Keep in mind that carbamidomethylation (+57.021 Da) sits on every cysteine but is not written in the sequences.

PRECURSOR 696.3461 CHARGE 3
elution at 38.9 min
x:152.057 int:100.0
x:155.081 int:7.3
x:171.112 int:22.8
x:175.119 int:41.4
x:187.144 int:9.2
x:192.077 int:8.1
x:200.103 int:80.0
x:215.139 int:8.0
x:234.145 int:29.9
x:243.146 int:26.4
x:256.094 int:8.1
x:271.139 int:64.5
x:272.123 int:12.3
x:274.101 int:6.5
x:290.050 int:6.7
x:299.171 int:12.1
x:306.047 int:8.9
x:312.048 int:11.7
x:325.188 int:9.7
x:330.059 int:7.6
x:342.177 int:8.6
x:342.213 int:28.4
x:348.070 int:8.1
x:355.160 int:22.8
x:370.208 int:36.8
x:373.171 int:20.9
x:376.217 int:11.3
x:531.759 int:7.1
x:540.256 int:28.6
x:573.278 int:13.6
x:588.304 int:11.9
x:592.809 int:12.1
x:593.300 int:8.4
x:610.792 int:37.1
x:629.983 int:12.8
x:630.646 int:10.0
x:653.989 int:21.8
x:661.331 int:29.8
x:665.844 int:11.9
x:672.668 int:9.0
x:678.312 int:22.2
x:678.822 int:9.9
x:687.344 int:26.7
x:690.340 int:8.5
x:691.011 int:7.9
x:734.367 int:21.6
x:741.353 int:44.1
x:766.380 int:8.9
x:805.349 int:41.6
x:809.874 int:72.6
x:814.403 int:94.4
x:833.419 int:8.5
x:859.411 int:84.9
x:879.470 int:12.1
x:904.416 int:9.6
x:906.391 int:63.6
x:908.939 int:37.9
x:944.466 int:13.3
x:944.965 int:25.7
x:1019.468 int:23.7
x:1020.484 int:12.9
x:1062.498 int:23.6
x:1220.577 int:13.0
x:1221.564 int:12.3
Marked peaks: 171.112 internal AV, 175.119 y1, 200.103 b3, 243.146 a4, 271.139 b4, 299.171 internal GAAV, 342.177 y3-NH3, 342.213 a5, 370.208 b5, 588.304 y6, 592.809 y11++, 629.983 y17+++, 661.331 y12++, 672.668 y19+++, 690.340 p-H2O+++, 741.353 y13++, 809.874 y14++, 814.403 y8, 859.411 y15++, 908.939 y16++, 944.466 y17++, 944.965 y17++ isotope
Putative peptide: AGAAVVHCHVRDPETGAPSR
Match confidence: 0.99
Not ruled out: none
Elemental formula: C86H139N31O28S | Theoretical neutral mass: 2086.0127 Da | Cleavages seen: 11 of 19 | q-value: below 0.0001

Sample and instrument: The study's record names Alteromonas macleodii and Ruegeria pomeroyi DSS-3. Sample details: strain: DSS-3; material: cells; medium: glucose + acetate. Cleavage enzyme: trypsin. The instrument used was Orbitrap Fusion.